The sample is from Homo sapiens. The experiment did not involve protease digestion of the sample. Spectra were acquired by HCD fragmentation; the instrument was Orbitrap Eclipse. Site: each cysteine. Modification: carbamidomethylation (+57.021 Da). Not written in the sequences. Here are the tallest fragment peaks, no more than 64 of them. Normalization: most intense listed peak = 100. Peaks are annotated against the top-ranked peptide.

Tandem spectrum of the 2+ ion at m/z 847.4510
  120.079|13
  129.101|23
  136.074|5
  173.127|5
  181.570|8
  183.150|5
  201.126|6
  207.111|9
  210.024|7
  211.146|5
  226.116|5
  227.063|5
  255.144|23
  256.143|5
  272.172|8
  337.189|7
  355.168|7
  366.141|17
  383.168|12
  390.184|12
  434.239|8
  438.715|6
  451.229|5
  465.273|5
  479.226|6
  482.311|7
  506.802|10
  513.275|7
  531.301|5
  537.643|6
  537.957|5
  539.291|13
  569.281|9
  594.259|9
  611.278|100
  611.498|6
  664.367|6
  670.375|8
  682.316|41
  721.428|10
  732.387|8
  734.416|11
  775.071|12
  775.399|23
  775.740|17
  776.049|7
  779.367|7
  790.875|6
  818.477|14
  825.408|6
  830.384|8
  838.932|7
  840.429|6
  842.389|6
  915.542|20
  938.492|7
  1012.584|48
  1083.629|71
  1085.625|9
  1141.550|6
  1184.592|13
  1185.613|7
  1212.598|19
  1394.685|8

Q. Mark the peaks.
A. 227.063 [b2]; 255.144 [y2-NH3]; 272.172 [y2]; 337.189 [int(PPAA)]; 355.168 [a3]; 366.141 [b3-NH3]; 383.168 [b3]; 434.239 [int(PPPAA)]; 438.715 [b8++]; 465.273 [y4-NH3]; 479.226 [b4-NH3]; 482.311 [y4]; 506.802 [y10++]; 594.259 [b5-NH3]; 611.278 [b5]; 682.316 [b6]; 721.428 [y7]; 734.416 [y14++]; 779.367 [b7]; 818.477 [y8]; 838.932 [precursor-NH3++]; 915.542 [y9]; 1012.584 [y10]; 1083.629 [y11]; 1141.550 [b11]; 1212.598 [b12]

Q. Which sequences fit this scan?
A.
  (pyro)-QDRLDAPPPPAAPLPR (very high)

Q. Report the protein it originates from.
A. Sortilin (SORT1, Q99523), residues 34 to 49.

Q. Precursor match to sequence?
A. From the calculated m/z, 847.4547, an error of -4.3 ppm follows.